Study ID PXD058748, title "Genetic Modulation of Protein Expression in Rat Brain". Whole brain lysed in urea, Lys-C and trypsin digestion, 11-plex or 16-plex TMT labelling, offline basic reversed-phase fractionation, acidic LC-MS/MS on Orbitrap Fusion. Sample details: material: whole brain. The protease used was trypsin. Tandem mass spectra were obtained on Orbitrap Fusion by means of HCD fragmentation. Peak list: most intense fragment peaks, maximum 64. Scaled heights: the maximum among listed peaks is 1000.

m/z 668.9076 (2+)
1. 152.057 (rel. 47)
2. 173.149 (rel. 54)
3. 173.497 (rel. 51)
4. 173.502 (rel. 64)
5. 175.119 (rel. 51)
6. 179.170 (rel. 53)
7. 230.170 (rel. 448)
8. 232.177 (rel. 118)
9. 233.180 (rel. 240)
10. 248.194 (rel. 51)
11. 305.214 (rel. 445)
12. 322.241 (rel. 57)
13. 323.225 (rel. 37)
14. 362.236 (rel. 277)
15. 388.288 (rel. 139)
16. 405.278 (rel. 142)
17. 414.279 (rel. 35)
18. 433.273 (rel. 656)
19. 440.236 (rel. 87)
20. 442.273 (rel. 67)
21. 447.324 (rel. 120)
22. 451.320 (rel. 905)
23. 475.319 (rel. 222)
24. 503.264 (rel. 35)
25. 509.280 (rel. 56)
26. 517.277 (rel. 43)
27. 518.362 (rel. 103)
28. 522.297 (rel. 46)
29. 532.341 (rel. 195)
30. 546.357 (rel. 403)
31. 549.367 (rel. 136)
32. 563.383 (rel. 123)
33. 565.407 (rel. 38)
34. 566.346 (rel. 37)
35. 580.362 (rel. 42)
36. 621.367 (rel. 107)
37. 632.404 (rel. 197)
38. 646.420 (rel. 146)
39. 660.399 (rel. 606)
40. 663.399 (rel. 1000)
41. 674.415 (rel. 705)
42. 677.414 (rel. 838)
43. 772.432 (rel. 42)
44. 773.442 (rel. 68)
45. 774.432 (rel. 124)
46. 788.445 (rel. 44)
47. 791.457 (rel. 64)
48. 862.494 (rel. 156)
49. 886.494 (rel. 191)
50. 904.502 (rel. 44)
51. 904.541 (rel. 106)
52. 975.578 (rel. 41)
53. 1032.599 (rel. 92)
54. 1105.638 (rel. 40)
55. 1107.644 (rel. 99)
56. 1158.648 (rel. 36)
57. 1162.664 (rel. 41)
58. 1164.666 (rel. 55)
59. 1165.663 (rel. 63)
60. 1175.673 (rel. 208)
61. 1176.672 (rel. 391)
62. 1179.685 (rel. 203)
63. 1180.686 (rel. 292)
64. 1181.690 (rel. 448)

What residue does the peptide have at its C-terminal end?
K, lysine.

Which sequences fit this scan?
(tmtpro)-GIGQPEK(tmtpro) (99%)

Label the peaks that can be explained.
y1 = 451.320, y2 = 580.362, y3 = 677.414, y5 = 862.494, y6 = 975.578, b1 = 362.236, b2 = 475.319, b3 = 532.341, b4 = 660.399, b6 = 886.494, y4-NH3 = 788.445, a2 = 447.324, a4 = 632.404, tag ion = 305.214

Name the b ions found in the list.
b1, b2, b3, b4 and b6.

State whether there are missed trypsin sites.
Count: 0.

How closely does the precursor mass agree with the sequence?
The mass error is -0.1 ppm, as the calculated m/z is 668.9076.